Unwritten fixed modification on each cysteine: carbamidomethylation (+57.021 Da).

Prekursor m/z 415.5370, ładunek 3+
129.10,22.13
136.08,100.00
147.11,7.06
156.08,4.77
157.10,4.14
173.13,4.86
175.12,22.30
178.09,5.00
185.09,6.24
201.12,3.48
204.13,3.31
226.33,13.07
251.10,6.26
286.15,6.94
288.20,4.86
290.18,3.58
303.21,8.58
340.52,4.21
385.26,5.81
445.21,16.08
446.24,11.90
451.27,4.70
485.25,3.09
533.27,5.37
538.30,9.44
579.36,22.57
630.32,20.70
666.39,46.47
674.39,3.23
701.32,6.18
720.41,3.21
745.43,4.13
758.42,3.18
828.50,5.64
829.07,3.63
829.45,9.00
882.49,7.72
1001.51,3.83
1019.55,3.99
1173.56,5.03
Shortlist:
1) AGDNEAAADRVR	high
PTMs: none
Mass error: -1.1 ppm
Explained intensity: 8%
Bonds covered: 4 of 11
Species: Rattus norvegicus
Observed mass: 1243.589 Da
Fragment ions:
y1+ 175.12
y7+ 758.42
y9+ 1001.51
y11+ 1173.56

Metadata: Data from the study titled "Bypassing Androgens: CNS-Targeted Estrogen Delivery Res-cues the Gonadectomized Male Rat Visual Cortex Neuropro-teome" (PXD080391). The sample originates from Rattus norvegicus. Conditions of this sample: strain: Brown Norway; material: visual cortex. Cleavage enzyme: trypsin. For these measurements the instrument was Orbitrap Exploris 480.